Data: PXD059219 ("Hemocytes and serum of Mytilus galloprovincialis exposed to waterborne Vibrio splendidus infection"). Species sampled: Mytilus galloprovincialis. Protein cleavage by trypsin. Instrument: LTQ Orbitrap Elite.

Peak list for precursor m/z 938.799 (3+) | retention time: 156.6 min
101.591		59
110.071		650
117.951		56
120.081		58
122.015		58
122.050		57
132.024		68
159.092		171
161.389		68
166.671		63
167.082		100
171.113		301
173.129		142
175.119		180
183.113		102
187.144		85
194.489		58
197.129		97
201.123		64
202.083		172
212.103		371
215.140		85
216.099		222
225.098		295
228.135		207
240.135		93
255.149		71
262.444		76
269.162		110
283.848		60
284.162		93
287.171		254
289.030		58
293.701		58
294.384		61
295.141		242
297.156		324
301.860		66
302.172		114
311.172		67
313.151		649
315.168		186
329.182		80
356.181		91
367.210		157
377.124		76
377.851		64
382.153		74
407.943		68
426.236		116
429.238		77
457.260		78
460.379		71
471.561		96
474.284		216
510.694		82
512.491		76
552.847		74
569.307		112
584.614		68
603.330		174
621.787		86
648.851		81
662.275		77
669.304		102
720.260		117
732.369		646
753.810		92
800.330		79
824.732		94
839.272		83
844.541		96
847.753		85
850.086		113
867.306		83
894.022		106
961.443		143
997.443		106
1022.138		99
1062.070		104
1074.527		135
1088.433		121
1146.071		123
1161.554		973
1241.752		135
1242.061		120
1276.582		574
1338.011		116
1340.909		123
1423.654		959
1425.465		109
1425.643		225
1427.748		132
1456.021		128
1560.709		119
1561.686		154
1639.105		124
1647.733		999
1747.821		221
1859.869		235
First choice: IGGSLTNPNTLVSHFDSINDEEWLR
Posterior probability: 0.99
Chemical formula: C123H188N34O42; Calculated mass: 2813.3620 Da; Matched intensity: 62%; Bonds covered: 14 of 24; Observed mass: 2813.375 Da
Fragment matches: 1647.733 (y13), 1161.554 (y9), 1423.654 (y11), 110.071 (Imm-H), 313.151 (TNP internal), 732.369 (y5), 1276.582 (y10), 212.103 (NP internal), 297.156 (b4-H2O), 171.113 (b2), 225.098 (SH internal), 287.171 (a4), 295.141 (TNP-H2O internal), 216.099 (TN internal), 474.284 (y3), 228.135 (b3), 315.168 (b4), 175.119 (y1), 603.330 (y4), 202.083 (GGS internal), 159.092 (Imm-W), 961.443 (y7), 173.129 (SL-CO internal), 1074.527 (y8), 1560.709 (y12), 426.236 (LTNP internal), 302.172 (y4++), 183.113 (SL-H2O internal), 197.129 (LT-H2O internal), 215.140 (LT internal), 187.144 (LT-CO internal), 329.182 (LTN internal), 457.260 (y3-NH3), 311.172 (LTN-H2O internal), 201.123 (SL internal), 120.081 (Imm-F)